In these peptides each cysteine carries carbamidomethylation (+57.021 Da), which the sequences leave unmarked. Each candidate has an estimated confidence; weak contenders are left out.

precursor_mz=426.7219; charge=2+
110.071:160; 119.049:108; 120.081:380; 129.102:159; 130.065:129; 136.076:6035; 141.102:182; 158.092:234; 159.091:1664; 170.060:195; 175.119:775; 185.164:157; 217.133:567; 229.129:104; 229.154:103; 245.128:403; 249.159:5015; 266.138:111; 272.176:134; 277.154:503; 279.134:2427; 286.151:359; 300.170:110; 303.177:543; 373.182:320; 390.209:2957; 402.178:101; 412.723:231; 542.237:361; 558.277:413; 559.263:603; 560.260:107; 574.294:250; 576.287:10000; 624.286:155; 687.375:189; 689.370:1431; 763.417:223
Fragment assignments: y1 175.119 | y3 303.177 | y4 390.209 | y5 576.287 | y6 689.370 | b2 277.154 | y1-NH3 158.092 | y2-NH3 229.129 | y3-NH3 286.151 | y4-NH3 373.182 | y5-H2O 558.277 | y5-NH3 559.263 | a2 249.159 | internal-LW-CO 272.176 | internal-LW 300.170 | internal-WSGA 402.178 | imm(Y) 136.076 | imm(W) 159.091
Sequence: YLWSGAR
Reliability: secure
Precursor mass error: +0.3 ppm; Backbone bonds with an ion: 5 of 6; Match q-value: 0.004; Source protein: Heterogeneous nuclear ribonucleoprotein U-like protein 1 (HNRNPUL1, Q9BUJ2); Protein's organism: Homo sapiens

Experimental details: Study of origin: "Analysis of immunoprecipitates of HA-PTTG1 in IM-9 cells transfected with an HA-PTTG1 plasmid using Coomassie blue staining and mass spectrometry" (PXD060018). Source species: Homo sapiens. Conditions of this sample: strain: IM-9; material: cells; genotype: overexpression of HA-PTTG1; treatment: anti-HA immunoprecipitation (bait HA-PTTG1); extract: anti-HA agarose immunoprecipitate, SDS-PAGE gel bands. The proteins had been digested by trypsin. The instrument in this experiment was LTQ Orbitrap; ions were fragmented by HCD.